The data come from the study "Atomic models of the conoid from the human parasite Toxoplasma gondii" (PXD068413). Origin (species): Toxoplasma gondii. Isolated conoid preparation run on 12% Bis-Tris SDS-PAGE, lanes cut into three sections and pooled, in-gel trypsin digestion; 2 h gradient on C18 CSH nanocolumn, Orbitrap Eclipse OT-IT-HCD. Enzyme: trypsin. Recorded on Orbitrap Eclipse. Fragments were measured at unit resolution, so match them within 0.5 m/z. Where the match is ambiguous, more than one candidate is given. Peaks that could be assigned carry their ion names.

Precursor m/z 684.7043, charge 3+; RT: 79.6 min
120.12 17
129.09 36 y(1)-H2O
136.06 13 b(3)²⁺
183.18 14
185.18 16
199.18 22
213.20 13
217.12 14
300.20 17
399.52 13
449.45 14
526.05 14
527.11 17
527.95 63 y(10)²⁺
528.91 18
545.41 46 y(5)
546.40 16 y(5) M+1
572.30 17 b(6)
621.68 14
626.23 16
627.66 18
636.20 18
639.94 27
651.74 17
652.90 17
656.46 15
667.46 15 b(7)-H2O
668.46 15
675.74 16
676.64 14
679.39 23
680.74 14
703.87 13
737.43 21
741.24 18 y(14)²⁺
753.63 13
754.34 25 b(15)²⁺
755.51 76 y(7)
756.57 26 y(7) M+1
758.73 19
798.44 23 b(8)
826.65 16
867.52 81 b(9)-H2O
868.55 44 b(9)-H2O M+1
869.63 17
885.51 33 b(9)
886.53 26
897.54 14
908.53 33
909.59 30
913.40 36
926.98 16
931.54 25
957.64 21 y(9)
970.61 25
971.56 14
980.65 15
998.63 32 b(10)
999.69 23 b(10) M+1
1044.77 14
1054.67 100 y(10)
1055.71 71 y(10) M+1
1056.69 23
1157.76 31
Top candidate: GRGEGDLLSLPSDPLPLSTK, strong, 90%
Formula: C89H150N24O31; Mass error: +0.6 ppm; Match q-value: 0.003; Observed mass: 2051.091 Da